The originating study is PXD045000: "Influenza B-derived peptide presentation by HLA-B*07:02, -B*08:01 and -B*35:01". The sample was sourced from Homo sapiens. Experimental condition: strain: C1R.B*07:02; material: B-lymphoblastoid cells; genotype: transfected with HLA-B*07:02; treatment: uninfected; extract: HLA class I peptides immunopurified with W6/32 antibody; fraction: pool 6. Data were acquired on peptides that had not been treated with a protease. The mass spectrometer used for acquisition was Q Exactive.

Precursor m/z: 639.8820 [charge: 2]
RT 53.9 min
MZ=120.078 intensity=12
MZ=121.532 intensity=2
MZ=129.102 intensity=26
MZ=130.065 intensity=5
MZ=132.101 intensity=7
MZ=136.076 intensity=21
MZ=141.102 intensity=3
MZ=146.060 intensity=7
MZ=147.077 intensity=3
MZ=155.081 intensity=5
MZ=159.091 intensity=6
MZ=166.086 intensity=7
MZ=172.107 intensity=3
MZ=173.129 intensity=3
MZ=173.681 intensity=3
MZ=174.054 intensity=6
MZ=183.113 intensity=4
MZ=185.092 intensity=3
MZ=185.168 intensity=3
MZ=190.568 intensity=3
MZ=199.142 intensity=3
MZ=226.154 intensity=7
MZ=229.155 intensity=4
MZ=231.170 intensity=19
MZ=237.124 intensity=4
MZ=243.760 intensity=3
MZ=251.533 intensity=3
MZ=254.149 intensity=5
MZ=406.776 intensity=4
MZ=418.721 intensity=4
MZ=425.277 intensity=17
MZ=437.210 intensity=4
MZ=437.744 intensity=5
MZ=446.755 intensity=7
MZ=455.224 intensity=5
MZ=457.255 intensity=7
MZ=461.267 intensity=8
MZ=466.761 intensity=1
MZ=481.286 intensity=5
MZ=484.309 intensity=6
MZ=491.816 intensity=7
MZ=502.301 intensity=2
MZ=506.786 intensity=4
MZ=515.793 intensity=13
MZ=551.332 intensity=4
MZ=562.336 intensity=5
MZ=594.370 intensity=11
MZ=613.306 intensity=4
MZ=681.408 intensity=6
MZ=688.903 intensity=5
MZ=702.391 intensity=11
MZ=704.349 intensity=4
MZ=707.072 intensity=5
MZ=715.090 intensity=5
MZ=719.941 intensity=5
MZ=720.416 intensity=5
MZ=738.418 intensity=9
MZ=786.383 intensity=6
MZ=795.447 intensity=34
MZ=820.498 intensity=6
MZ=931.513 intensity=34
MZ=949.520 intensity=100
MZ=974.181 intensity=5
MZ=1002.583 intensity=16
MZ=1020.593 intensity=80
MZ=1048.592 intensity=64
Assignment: GPRGLLGSGPGVVL (0.99)
Modified residues: none
Chemical formula: C57H99N17O16
Theoretical neutral mass: 1277.7456 Da
Matched intensity: 58%
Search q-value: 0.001
Protein match: Zinc finger X-linked protein ZXDA (ZXDA, P98168)
Measured neutral mass: 1277.749 Da
Order taken from the database: G1-P2, R3-L5, G7-S8
Annotated peaks: 132.101 = y1+, 231.170 = y2+, 484.309 = y5+, 155.081 = b2+, 481.286 = b5+, 594.370 = b6+, 738.418 = b8+, 795.447 = b9+, 446.755 = b10++, 949.520 = b11+, 1048.592 = b12+, 720.416 = b8-H2O+, 437.744 = b10-H2O++, 931.513 = b11-H2O+, 515.793 = b12-H2O++, 1020.593 = a12+, 199.142 = int. VV, 254.149 = int. PGV